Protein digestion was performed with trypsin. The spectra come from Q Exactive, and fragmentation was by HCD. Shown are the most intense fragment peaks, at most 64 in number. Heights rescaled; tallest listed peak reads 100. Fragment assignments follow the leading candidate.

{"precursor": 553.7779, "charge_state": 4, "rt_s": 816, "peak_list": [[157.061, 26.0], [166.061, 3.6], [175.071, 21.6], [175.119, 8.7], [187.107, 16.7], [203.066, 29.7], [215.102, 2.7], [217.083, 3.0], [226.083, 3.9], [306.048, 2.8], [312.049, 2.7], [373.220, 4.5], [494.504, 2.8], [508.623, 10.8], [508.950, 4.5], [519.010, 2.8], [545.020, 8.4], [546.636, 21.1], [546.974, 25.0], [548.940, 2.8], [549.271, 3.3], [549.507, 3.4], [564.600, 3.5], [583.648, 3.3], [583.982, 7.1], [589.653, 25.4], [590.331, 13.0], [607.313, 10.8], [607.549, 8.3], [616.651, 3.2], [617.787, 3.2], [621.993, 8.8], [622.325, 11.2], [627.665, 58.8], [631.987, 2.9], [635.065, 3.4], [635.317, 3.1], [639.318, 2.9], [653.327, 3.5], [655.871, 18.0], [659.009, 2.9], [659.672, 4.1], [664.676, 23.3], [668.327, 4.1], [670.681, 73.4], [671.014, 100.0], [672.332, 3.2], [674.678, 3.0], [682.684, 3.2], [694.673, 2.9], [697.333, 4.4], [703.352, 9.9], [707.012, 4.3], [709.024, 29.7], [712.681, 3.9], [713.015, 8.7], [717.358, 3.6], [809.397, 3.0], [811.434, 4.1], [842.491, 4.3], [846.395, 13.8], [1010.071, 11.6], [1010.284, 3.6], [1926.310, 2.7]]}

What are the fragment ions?
- y1, 175.119
- y6++, 373.220
- y7, 842.491
- y12++, 655.871
- y14+++, 508.623
- y15+++, 546.636
- y16+++, 589.653
- y17+++, 627.665
- y18+++, 670.681
- y19+++, 709.024
- b2, 203.066
- a2, 175.071
- p-H2O++++, 549.271
- y15+++ isotope, 546.974
- y18+++ isotope, 671.014

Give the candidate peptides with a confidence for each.
1) SDENENGRPGGRTPMTLKPR - 99%

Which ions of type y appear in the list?
y1, y6, y7, y12, y14, y15, y16, y17, y18 and y19.

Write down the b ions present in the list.
b2.

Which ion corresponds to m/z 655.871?
That's y12++ at m/z 655.871, in other words the last 12 residues (PGGRTPMTLKPR), charge 2+.